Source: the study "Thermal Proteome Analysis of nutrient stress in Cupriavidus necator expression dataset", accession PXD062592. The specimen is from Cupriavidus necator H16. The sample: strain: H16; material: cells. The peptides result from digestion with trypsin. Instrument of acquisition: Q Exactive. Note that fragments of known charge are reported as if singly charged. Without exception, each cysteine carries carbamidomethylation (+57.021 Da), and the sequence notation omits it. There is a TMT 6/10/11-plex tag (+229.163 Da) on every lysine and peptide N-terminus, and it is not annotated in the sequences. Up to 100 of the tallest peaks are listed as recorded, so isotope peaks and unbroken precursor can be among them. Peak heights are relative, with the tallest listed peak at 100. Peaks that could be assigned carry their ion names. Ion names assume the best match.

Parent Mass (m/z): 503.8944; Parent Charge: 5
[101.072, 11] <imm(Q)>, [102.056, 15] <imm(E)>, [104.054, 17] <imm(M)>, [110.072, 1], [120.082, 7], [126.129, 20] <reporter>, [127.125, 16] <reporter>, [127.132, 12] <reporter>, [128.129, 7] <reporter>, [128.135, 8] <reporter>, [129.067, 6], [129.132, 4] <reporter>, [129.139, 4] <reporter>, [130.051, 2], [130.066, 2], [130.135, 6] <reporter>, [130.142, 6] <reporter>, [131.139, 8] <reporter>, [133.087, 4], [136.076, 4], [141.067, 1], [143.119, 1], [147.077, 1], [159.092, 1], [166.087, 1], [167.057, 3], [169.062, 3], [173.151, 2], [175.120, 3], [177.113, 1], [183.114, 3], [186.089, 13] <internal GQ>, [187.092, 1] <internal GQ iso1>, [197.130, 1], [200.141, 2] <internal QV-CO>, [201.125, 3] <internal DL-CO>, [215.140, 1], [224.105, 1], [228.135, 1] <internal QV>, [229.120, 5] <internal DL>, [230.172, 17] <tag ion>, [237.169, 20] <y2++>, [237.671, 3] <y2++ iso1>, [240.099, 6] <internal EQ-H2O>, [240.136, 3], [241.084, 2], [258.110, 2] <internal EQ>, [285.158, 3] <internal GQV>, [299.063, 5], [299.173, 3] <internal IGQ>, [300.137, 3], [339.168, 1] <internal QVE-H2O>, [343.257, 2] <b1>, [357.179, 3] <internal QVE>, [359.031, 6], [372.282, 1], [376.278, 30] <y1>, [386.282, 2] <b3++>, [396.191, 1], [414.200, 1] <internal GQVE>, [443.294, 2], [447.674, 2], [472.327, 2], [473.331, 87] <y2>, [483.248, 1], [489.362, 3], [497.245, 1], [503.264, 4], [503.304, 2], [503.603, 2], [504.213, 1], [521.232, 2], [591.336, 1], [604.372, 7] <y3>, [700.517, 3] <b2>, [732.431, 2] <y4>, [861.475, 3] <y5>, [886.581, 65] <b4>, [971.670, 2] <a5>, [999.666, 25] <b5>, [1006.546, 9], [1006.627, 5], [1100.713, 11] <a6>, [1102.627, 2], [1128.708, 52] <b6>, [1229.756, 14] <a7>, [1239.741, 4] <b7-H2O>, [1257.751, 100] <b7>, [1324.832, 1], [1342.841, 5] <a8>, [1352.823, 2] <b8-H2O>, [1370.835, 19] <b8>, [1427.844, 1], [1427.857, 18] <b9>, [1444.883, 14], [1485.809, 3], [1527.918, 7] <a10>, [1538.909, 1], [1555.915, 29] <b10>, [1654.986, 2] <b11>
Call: LKADLEEIGQVEQMPK
ID confidence: near certain
Other candidates: n/a
Formula: C103[13C]12H194N23[15N]3O33S; Precursor error: +0.8 ppm; Share of listed intensity explained: 84%; Cleavages seen: 15 of 15; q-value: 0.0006; Organism: Cupriavidus necator; Measured neutral mass: 2514.436 Da; Order not shown by the fragments: none